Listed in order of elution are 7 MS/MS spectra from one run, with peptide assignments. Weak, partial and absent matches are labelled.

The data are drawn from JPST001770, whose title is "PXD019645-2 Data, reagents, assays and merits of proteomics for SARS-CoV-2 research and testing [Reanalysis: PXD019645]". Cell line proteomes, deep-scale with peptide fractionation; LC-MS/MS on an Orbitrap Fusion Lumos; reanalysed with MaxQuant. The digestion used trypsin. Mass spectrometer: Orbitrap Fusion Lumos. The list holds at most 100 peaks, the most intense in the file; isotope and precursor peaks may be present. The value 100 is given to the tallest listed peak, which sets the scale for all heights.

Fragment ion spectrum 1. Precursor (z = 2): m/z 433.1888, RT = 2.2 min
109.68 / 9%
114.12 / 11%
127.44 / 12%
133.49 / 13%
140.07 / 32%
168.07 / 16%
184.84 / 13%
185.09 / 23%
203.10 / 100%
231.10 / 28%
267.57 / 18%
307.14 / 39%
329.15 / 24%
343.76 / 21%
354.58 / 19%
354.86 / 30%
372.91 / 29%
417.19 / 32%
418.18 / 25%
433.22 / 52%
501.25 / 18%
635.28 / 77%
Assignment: TEAEQC[Carbamidomethyl]K
Conf.: unlikely, 30%
Lower-ranked matches: none
Fragment annotation: 203.10 is a2, 635.28 is y5, 307.14 is y2, 417.19 is y3-H2O, 231.10 is b2, 418.18 is y3-NH3, 329.15 is internal-AEQ

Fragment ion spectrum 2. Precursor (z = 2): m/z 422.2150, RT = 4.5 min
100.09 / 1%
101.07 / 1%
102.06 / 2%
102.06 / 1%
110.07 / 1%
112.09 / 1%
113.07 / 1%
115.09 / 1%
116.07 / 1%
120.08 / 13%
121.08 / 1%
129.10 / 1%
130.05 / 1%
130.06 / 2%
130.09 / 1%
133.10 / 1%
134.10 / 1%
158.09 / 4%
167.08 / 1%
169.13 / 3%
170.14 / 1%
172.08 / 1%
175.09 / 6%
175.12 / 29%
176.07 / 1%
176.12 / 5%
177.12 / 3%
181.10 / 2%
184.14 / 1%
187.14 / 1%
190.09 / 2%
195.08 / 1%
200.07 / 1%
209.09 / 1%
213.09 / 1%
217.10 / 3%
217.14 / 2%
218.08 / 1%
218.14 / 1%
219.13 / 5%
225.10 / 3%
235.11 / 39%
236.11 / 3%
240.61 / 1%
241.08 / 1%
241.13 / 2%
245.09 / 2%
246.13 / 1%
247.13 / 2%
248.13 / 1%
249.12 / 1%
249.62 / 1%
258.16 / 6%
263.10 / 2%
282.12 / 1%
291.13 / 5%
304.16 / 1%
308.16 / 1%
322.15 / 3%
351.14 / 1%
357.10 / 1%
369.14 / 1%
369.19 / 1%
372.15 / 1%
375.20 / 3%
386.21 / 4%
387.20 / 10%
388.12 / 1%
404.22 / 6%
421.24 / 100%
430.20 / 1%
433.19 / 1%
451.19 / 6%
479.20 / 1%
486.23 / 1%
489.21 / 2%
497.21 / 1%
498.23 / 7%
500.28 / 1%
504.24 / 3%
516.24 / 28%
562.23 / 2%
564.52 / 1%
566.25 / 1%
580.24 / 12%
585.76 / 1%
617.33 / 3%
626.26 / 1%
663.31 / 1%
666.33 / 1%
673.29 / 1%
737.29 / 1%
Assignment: EPLEAER
Conf.: probable, 90%
Lower-ranked matches: none
Elemental formula: C35H58N10O14 | Error: +2.4 ppm
Fragment annotation: 175.12 is y1, 176.12 is y1 isotope, 158.09 is y1-NH3, 504.24 is y4, 617.33 is y5, 375.20 is y3, 102.06 is a1, 209.09 is b2-H2O, 112.09 is imm(R-NH3), 304.16 is y2, 486.23 is y4-H2O

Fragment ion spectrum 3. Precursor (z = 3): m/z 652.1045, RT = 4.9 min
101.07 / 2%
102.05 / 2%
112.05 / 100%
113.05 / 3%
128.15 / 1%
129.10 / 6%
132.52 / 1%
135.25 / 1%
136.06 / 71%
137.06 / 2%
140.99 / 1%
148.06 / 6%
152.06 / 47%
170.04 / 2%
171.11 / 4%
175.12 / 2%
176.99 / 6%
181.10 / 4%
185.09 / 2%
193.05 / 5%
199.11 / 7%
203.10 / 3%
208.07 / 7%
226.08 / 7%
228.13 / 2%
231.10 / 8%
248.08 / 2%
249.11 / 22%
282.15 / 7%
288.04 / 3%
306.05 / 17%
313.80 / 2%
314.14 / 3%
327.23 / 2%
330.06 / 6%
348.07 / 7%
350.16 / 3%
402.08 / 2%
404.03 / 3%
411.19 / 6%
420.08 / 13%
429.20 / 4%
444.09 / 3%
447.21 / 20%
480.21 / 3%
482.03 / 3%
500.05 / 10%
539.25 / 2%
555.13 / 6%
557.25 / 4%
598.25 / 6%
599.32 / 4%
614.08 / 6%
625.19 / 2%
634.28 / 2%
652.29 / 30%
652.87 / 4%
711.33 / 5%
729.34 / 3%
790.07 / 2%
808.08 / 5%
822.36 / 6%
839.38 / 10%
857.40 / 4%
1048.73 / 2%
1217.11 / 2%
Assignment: unknown

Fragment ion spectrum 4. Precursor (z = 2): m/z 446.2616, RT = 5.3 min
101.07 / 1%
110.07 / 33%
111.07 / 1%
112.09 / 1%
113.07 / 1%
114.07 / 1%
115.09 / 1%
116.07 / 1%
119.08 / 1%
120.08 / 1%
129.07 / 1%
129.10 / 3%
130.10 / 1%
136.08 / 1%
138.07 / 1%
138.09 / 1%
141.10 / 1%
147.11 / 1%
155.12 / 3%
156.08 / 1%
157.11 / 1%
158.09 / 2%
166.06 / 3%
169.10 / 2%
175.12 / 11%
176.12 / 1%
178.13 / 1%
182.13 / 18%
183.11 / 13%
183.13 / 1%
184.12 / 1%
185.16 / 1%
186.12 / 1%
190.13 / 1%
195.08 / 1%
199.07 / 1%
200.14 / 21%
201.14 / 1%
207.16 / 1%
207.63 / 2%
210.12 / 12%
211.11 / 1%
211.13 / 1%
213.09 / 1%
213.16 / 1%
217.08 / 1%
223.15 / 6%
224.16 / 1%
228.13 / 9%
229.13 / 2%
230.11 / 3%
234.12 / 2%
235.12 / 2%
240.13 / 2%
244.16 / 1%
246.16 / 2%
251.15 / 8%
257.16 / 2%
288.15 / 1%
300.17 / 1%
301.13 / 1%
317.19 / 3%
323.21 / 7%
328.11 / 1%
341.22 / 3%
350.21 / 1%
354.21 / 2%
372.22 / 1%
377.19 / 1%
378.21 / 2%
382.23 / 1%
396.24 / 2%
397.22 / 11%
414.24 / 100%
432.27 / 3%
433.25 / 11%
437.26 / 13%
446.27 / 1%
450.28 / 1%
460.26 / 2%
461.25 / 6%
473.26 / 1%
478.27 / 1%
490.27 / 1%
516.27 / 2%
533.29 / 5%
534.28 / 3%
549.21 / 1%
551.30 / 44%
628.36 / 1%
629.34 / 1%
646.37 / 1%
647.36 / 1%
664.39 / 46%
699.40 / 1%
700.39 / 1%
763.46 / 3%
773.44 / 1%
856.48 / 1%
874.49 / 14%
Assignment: QTFRLAR
Conf.: likely, 80%
Lower-ranked matches: none
Fragment annotation: 437.26 is precursor-H2O 2+, 175.12 is y1, 763.46 is y6, 230.11 is b2, 229.13 is y2-NH3, 246.16 is y2, 158.09 is y1-NH3, 101.07 is a1, 629.34 is b5-NH3, 382.23 is y6 2+, 112.09 is imm(R-NH3), 646.37 is b5, 628.36 is b5-H2O, 176.12 is y1 isotope, 699.40 is b6-H2O, 157.11 is y1-H2O, 120.08 is imm(F), 213.09 is b2-NH3

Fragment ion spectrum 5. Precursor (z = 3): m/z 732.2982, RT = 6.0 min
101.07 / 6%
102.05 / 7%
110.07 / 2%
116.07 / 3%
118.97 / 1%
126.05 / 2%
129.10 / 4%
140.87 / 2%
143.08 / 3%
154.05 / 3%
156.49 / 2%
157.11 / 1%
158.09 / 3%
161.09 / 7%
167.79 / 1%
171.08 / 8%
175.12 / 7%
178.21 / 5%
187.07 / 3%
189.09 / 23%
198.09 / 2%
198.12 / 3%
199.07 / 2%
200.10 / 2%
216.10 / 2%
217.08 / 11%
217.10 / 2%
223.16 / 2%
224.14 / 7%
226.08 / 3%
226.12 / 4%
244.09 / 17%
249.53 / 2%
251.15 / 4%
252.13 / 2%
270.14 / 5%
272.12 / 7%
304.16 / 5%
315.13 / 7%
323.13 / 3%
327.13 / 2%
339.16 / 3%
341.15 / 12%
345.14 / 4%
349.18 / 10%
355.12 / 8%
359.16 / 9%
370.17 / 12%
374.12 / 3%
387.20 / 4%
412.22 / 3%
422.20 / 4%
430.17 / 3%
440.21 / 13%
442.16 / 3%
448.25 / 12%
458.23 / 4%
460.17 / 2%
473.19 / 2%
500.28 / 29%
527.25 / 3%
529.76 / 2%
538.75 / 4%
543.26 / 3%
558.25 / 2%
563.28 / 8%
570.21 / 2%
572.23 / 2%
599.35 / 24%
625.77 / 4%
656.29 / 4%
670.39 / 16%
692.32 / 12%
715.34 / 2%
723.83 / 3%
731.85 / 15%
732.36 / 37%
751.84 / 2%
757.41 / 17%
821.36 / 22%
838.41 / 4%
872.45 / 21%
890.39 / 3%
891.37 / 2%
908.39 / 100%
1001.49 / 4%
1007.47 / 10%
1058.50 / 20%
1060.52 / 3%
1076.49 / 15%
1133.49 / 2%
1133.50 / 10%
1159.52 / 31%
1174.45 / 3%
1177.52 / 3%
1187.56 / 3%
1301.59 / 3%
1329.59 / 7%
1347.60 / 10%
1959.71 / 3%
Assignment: no confident match

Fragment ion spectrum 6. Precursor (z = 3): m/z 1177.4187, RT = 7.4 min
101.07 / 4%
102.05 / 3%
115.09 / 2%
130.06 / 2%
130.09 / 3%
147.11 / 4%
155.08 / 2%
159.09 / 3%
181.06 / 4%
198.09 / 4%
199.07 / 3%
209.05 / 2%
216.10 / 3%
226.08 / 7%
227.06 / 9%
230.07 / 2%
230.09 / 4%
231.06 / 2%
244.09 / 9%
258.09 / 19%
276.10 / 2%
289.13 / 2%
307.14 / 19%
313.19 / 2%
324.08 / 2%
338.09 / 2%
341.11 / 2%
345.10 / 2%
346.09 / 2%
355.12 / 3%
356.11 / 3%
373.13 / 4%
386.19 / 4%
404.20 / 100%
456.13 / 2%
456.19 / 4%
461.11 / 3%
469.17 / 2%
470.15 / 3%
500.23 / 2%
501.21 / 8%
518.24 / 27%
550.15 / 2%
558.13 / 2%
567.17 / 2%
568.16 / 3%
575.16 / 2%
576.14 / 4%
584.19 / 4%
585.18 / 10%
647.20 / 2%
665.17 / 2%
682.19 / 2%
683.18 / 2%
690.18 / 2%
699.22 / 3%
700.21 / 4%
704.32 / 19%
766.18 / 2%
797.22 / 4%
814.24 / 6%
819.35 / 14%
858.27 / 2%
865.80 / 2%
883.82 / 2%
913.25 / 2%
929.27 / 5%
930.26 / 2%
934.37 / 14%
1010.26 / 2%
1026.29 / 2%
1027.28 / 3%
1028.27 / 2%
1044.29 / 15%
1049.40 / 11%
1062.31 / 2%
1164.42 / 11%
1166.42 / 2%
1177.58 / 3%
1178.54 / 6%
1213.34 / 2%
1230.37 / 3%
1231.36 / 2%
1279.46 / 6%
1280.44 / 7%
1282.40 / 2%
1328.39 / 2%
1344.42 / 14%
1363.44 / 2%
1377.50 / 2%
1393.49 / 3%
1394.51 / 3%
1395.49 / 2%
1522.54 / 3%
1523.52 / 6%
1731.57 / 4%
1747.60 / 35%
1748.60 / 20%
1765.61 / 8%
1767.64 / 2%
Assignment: unidentified

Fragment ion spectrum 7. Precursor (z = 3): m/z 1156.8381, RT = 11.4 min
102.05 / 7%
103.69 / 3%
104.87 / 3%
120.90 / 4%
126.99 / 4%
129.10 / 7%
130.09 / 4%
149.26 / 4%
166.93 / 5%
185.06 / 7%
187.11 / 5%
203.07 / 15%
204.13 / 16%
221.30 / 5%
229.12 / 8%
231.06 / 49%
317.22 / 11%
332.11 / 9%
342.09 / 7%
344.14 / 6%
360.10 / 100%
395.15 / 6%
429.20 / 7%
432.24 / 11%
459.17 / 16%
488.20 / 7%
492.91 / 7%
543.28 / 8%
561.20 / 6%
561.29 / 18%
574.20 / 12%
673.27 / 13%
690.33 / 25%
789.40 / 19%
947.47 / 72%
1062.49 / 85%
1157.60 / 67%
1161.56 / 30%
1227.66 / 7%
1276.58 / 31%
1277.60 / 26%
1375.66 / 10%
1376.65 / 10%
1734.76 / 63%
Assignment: not identified